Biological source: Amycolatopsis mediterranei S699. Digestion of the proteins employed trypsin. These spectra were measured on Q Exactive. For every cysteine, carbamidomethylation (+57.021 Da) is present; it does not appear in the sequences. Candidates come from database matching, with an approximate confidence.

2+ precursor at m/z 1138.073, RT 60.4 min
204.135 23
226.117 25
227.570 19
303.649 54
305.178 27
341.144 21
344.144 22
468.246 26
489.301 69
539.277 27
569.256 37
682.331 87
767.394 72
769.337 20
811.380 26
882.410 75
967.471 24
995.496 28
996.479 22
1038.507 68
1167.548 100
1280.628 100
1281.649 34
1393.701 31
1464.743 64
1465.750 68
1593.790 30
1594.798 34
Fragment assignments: {"y2": 204.135, "y3": 305.178, "y5": 489.301, "y7": 767.394, "y9": 967.471, "y10": 1038.507, "y11": 1167.548, "y12": 1280.628, "y13": 1393.701, "y14": 1464.743, "y15": 1593.790, "b3": 344.144, "b6": 569.256, "b7": 682.331, "b8": 811.380, "b9": 882.410, "b10": 995.496, "int PAG": 226.117, "int DPAG": 341.144, "int PAGLE": 468.246, "int PAGLEA": 539.277, "y14 isotope": 1465.750, "y15 isotope": 1594.798}
Proposed sequence: LDDPAGLEALLEAEAYDALTKG [very strong]
Mods: none
Monoisotopic mass: 2274.1267 Da
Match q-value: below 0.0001
Source protein: Glycine cleavage system H protein (gcvH, A0A9R0UAE3)
Protein's organism: Amycolatopsis mediterranei
Order taken from the database: L1-D3, P4-G6, E14-A15, Y16-D17, A18-L19, K21-G22